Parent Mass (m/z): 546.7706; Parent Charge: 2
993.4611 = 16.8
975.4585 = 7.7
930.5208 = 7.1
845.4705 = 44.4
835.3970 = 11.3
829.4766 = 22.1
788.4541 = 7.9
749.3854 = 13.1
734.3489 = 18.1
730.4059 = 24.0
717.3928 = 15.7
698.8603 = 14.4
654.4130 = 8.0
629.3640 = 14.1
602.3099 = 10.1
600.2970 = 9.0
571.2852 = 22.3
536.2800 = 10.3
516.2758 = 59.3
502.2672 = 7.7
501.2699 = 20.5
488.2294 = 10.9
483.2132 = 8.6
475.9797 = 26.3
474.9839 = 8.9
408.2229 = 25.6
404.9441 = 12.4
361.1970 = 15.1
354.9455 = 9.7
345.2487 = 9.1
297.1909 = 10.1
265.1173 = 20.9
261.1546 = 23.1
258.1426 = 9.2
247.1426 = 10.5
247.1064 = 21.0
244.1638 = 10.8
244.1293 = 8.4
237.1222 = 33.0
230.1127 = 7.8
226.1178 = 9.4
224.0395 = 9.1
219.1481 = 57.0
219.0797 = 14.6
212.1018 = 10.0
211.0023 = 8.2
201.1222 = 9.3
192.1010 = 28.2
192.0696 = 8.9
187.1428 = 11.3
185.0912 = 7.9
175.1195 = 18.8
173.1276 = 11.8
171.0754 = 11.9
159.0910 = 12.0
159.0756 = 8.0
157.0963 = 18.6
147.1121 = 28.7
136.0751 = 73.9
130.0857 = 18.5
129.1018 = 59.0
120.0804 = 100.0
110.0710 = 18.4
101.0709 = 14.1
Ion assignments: y1 +K 147.1121 | y2 +N 261.1546 | y3 +F 408.2229 | y4 +Y 571.2852 | y5 +Y 734.3489 | y6 +T 835.3970 | y8 +GT 993.4611 | b2 +VG 157.0963 | b3 +T 258.1426 | y1-NH3 130.0857 | y2-NH3 244.1293 | y8-H2O 975.4585 | y8-H2O(2+) 488.2294 | a2 129.1018 | imm(F) 120.0804 | imm(Y) 136.0751
Proposed sequence: VGTTYYFNK (firm, 99%)
Molecular formula: C52H73N11O15
Calculated monoisotopic mass: 1091.5288 Da
Precursor error: -1.9 ppm
Bonds covered: 8 of 8
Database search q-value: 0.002
Cleavage: one end was not made by the enzyme
Order not fixed by the main ion series: none

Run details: The proteins underwent trypsin digestion. The spectra were recorded on Q Exactive HF.